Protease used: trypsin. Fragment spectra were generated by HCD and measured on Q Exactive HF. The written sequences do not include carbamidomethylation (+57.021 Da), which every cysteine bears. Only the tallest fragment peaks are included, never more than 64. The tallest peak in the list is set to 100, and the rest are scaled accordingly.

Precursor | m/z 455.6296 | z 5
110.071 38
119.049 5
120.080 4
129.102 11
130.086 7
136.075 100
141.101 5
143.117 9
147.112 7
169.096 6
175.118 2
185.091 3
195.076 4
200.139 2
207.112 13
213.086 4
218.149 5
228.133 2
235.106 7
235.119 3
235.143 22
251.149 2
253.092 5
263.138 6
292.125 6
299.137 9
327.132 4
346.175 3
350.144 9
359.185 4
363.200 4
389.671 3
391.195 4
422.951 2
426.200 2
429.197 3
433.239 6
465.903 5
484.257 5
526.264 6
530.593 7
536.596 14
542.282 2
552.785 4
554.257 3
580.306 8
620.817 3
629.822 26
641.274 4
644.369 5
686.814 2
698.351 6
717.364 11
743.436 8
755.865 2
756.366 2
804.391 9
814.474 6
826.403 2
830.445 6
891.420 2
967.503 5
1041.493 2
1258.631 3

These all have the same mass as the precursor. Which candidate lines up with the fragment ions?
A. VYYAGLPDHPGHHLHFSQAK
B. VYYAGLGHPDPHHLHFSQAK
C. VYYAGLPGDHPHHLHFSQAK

A

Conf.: 0.99
Annotation: immonium H (110.071) | immonium F (120.080) | y1-H2O (129.102) | y1-NH3 (130.086) | immonium Y (136.075) | y1 (147.112) | internal PD-CO (185.091) | y2-H2O (200.139) | internal YA-CO (207.112) | internal PD (213.086) | y2 (218.149) | internal YA (235.106) | internal HP (235.119) | a2 (235.143) | internal HL (251.149) | internal DH (253.092) | b2 (263.138) | internal YAG (292.125) | internal YY-CO (299.137) | internal YY (327.132) | internal PDH (350.144) | y6++ (359.185) | b3 (426.200) | internal HPGH (429.197) | y4 (433.239) | y12+++ (465.903) | y8++ (484.257) | a5 (526.264) | y14+++ (536.596) | internal PGHHL (542.282) | y9++ (552.785) | b5 (554.257) | y5 (580.306) | y11-H2O++ (620.817) | y11++ (629.822) | internal PDHPGH (641.274) | y12++ (698.351) | y6 (717.364) | y13++ (755.865) | y13++ iso1 (756.366) | y14++ (804.391) | y7 (830.445) | y8 (967.503) | y11 (1258.631)